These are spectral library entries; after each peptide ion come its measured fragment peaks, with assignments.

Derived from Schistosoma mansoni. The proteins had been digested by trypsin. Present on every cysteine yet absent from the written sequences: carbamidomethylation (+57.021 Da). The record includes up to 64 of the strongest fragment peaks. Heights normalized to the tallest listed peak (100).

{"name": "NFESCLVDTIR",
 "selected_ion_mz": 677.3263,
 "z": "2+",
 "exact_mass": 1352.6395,
 "ms2": {"101.0707": 3, "102.0553": [10, "imm. E"], "110.0716": 7, "112.6333": 3, "120.0809": [83, "imm. F"], "129.1024": 12, "130.0862": 4, "143.1178": 8, "147.1134": 3, "158.0970": 5, "169.0971": 5, "173.1285": 9, "175.0865": 7, "175.1191": [18, "y1"], "181.0972": 4, "199.1079": 3, "201.1234": 4, "203.1180": 71, "207.0987": 9, "214.0978": 4, "215.1397": [4, "internal TI"], "217.0970": 14, "226.1553": 4, "234.1237": [60, "a2"], "244.1660": 14, "245.0921": [14, "b2-NH3"], "249.1235": [5, "internal FE-CO"], "251.1214": 50, "259.1226": 18, "262.1185": [22, "b2"], "277.1185": [3, "internal FE"], "279.1160": 12, "288.2032": [5, "y2"], "317.1756": 7, "332.1243": 7, "374.1347": [7, "b3-NH3"], "375.2062": 6, "389.2502": [26, "y3"], "391.1613": [17, "b3"], "393.7091": 4, "393.7469": 5, "425.2762": 3, "448.2027": 3, "468.2455": 3, "476.2537": 7, "504.2775": [28, "y4"], "508.3113": 3, "589.3401": 3, "603.3452": [25, "y5"], "616.3651": 3, "716.4315": [27, "y6"], "722.3459": 3, "781.3408": 3, "835.4259": 3, "876.4617": [29, "y7"], "899.3938": 3, "900.5218": 16, "963.4907": [100, "y8"], "1001.5094": 3, "1074.5786": 19, "1090.1835": 3, "1092.5339": [82, "y9"], "1182.5620": 3, "1249.5854": 17}}
Reliability: 0.99

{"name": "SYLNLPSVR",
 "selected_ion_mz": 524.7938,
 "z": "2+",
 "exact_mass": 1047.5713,
 "ms2": {"74.0603": 8, "80.4883": 5, "80.4918": 2, "84.0451": 6, "84.0812": 13, "86.0970": [100, "imm. L/I"], "87.0557": [8, "imm. N"], "100.4633": 2, "101.0712": 2, "102.0555": 2, "104.0532": 11, "110.0717": 11, "120.0812": 33, "127.0866": 2, "129.1023": 15, "130.0652": 2, "130.0863": 4, "136.0757": [27, "imm. Y"], "141.1024": 5, "143.1178": 10, "147.1124": 3, "153.1024": 2, "155.0813": 2, "155.1180": 5, "157.1337": 3, "159.0918": 8, "167.0928": 11, "175.1193": [17, "y1"], "183.1127": 2, "185.0927": [2, "internal PS"], "200.1396": [28, "internal LN-CO"], "201.1234": 2, "202.0833": 2, "205.0972": 2, "223.1078": [52, "a2"], "228.1346": [13, "internal LN"], "251.1024": [17, "b2"], "271.1760": 2, "288.2029": 11, "332.1475": 2, "381.1671": 9, "397.8325": 3, "397.8622": 4, "397.9029": 2, "401.1508": 2, "417.2478": 2, "441.2459": [10, "y4-NH3"], "458.2720": [39, "y4"], "494.2522": 4, "531.2917": 2, "563.3273": 3, "570.3417": 2, "571.3558": [17, "y5"], "627.3573": 8, "668.3723": [5, "y6-NH3"], "685.3994": [43, "y6"], "694.3535": 6, "730.4065": 4, "740.4406": 6, "781.4585": [3, "y7-NH3"], "798.4830": [41, "y7"], "912.4874": 11, "942.4658": 5, "1079.5291": 4}}
Reliability: 0.99

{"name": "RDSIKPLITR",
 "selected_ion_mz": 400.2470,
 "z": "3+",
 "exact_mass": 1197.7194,
 "ms2": {"84.0448": 4, "84.0812": [39, "imm. K-NH3"], "86.0970": [29, "imm. L/I"], "101.1078": [1, "imm. K"], "102.0555": 2, "110.0717": 6, "112.0873": [4, "imm. R-NH3"], "115.0866": 1, "116.0709": 1, "120.0808": 7, "129.1024": 78, "130.0867": 2, "136.0757": 3, "147.1129": 4, "157.1084": [2, "y1-H2O"], "158.0927": [3, "y1-NH3"], "173.1284": 3, "175.1190": [16, "y1"], "183.1134": 1, "183.1493": [16, "internal PL-CO"], "200.1397": 1, "211.1442": [15, "internal PL"], "213.0870": 1, "215.1389": [3, "internal IT"], "219.1497": 1, "246.1278": 1, "255.1087": [3, "b2-NH3"], "259.1398": [6, "y2-NH3"], "272.1355": [7, "b2"], "276.1666": [7, "y2"], "300.1978": [4, "y5 2+"], "315.2022": 1, "324.2292": [3, "internal PLI"], "331.1721": [7, "a3"], "341.1572": [4, "b3-H2O"], "342.1414": [4, "b3-NH3"], "349.2043": [2, "b6 2+"], "359.1671": [31, "b3"], "376.1938": 1, "389.2507": [29, "y3"], "414.2453": 2, "426.2460": 2, "427.2299": 4, "442.2405": 2, "444.2563": [51, "a4"], "454.2404": [1, "b4-H2O"], "455.2241": [1, "b4-NH3"], "471.2662": 2, "472.2510": [24, "b4"], "489.2792": 12, "502.3345": [47, "y4"], "553.2728": 3, "559.3438": 1, "563.2986": 1, "581.3755": [1, "y5-H2O"], "582.3639": [5, "y5-NH3"], "583.3201": [9, "b5-NH3"], "599.3872": [100, "y5"], "600.3457": [28, "b5"], "653.7335": 1, "700.3416": 1, "727.4844": [2, "y6"]}}
Reliability: 0.99